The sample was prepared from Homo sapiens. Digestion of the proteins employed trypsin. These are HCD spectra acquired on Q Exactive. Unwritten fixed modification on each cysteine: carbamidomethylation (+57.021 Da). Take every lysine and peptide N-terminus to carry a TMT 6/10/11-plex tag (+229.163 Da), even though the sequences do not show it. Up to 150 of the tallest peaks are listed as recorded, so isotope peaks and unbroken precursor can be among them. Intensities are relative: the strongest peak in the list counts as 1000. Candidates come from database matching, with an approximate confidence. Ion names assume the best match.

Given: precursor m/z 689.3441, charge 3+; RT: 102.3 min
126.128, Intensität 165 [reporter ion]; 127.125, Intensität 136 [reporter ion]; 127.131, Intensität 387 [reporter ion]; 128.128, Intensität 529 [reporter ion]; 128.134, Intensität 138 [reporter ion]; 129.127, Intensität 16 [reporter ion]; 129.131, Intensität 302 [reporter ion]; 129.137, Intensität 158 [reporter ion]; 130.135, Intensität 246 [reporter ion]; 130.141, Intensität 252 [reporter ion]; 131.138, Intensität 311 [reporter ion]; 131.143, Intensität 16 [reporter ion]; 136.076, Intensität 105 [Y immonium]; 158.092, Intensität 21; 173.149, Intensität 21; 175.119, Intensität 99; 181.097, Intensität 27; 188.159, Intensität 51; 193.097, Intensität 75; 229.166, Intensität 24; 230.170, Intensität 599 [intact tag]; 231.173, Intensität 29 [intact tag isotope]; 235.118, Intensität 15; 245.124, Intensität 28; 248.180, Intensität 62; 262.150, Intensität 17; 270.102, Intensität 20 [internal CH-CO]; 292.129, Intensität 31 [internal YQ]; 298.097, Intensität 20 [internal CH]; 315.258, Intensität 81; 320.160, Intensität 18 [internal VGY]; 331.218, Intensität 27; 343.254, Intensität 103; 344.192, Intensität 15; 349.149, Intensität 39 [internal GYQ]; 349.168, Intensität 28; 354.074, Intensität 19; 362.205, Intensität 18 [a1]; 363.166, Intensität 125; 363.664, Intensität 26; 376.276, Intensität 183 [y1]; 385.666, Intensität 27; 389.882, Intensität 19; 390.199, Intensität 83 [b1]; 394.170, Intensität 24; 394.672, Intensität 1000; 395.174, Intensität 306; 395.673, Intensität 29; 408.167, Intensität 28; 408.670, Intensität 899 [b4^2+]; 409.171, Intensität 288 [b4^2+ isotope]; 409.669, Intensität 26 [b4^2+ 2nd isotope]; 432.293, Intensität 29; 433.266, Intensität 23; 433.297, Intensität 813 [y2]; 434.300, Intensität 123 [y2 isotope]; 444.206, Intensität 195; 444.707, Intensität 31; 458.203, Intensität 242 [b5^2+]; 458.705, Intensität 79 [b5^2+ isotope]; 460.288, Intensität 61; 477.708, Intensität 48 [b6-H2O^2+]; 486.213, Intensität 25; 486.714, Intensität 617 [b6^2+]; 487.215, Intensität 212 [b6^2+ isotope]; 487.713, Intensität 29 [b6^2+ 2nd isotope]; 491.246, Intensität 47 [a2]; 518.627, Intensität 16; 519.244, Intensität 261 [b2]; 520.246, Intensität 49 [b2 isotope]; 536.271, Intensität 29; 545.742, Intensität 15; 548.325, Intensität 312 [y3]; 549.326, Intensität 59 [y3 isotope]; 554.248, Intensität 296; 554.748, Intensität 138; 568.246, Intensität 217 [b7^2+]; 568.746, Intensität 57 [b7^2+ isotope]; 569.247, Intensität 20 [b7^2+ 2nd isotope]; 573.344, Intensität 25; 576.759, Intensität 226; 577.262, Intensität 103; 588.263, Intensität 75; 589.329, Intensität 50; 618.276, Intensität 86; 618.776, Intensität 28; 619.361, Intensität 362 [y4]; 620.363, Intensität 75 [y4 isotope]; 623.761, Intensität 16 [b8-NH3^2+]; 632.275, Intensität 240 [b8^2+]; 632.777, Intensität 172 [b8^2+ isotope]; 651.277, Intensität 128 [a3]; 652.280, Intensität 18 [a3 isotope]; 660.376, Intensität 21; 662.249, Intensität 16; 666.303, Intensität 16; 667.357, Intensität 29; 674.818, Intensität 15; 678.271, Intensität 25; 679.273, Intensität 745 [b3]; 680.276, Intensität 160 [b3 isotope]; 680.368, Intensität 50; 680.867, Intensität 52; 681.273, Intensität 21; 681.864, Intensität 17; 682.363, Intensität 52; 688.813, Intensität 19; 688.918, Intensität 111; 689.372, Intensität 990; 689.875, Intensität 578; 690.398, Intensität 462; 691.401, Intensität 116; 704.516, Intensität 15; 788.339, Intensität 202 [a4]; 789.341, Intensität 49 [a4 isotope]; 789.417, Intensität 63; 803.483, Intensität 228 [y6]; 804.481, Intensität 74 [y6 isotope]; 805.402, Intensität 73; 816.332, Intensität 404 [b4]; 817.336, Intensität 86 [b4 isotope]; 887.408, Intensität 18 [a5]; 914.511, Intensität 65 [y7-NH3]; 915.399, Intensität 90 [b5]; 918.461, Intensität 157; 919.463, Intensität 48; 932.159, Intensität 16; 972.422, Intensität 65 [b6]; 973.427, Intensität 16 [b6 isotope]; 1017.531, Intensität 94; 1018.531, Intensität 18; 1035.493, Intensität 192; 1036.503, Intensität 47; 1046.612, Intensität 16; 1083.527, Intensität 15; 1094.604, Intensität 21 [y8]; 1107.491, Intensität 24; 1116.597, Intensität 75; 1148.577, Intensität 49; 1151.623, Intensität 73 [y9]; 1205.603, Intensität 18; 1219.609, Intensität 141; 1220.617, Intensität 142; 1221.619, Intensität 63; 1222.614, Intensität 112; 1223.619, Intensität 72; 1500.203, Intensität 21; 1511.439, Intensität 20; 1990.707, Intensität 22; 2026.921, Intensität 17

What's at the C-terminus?
K, lysine.

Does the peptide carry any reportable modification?
The answer is no.

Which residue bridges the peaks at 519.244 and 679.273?
The residue matching the gap of 160.029 is cysteine (C) with carbamidomethylation, residue mass 160.031.

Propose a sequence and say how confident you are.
{"CECHVGYQLAADGK": "99%"}
Looks chimeric with: ITESEEVVSR (2+, m/z 689.38): y1 175.119, y2 262.150, y4 460.288, b3 573.344, y5 589.329, b4 660.376, b5 789.417, y7 805.402, b6 918.461, b7 1017.531, y9 1035.493, b8 1116.597